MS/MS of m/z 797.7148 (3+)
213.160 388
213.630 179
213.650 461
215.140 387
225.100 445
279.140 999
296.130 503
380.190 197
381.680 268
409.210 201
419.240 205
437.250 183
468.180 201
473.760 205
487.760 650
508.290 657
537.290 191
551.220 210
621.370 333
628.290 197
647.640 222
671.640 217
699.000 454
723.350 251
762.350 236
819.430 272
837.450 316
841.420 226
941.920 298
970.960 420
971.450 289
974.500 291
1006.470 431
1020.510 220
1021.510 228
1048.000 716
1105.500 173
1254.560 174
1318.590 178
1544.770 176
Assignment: VISHAISEHVEDAGVHSGDATLM(ox)
Reliability: 99%
Explained intensity: 62% | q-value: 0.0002 | From protein: Carbamoyl-phosphate synthase [ammonia], mitochondrial (Cps1, P07756) | Precursor neutral mass: 2390.123 Da | Order not fixed by the main ion series: V1-I2, S3-H4, S7-E8, E11-G14, S17-D19, L22-M23
Labelled peaks: y2 (279.140), y3 (380.190), b2 (213.160), b4 (437.250), b5 (508.290), b6 (621.370), b8 (837.450), b9 (974.500), b9++ (487.760), b10++ (537.290), b14++ (723.350), b15 (1544.770), b16++ (841.420), b19++ (970.960), b20++ (1006.470), y2-CH4SO (215.140), y13-CH4SO (1254.560), b4-H2O (419.240), b8-H2O (819.430), b21-H2O++ (1048.000), internal SH (225.100)

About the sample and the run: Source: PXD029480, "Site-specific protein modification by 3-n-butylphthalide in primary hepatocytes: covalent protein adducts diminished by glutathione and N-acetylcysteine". Biological source: Rattus norvegicus. The enzyme used for digestion was trypsin. Spectra from Q Exactive HF-X.